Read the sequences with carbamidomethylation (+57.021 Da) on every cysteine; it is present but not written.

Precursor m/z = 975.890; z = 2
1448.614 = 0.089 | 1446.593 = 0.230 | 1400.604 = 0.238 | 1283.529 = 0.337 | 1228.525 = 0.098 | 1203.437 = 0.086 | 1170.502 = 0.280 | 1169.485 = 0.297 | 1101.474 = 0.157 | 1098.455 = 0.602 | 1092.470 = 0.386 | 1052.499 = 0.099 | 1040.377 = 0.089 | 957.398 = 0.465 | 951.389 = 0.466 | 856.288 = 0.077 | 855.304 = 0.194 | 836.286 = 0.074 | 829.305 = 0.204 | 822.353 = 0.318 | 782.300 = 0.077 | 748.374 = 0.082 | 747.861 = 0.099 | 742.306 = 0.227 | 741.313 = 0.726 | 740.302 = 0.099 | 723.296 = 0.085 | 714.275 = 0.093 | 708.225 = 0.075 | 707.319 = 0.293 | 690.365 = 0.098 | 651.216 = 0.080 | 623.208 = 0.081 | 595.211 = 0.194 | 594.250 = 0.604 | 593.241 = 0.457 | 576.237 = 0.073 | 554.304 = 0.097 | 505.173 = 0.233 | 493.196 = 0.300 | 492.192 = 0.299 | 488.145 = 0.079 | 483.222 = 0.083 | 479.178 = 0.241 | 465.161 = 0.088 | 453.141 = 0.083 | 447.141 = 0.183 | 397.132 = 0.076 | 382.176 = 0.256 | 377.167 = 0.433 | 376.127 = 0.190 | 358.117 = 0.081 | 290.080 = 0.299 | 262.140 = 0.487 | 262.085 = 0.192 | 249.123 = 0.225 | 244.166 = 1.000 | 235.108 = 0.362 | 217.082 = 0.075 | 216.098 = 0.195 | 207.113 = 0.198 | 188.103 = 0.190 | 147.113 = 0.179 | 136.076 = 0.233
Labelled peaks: {"136.076": "imm(Y)", "147.113": "y1", "188.103": "a2", "216.098": "b2", "244.166": "y2", "358.117": "b3-H2O", "376.127": "b3", "453.141": "internal CEY", "479.178": "internal FEDS", "488.145": "b4-NH3", "505.173": "b4", "707.319": "y7", "822.353": "y8", "836.286": "b7-NH3", "951.389": "y9", "1098.455": "y10", "1169.485": "y11", "1283.529": "y12", "1446.593": "y13"}
First choice: NTCEYNAFEDSSSSDPK (99%)
Chemical formula: C79H115N21O35S | Calculated monoisotopic mass: 1949.7585 Da | Intensity explained: 36% | From protein: E3 ubiquitin-protein ligase TRIM22 (TRIM22, Q8IYM9) | Residues: 414-430 | Protein's organism: Homo sapiens | Residues whose order the peaks leave open: N1-T2, S11-D15

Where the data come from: The biological material was derived from Homo sapiens. Sample conditions: material: peripheral blood mononuclear cell nuclear extract; treatment: none (nuclear proteome); extract: nuclear extract, FASP digest; method: label-free, SAX fractionation; fraction: SAX pH 3. Ion dissociation was performed by HCD.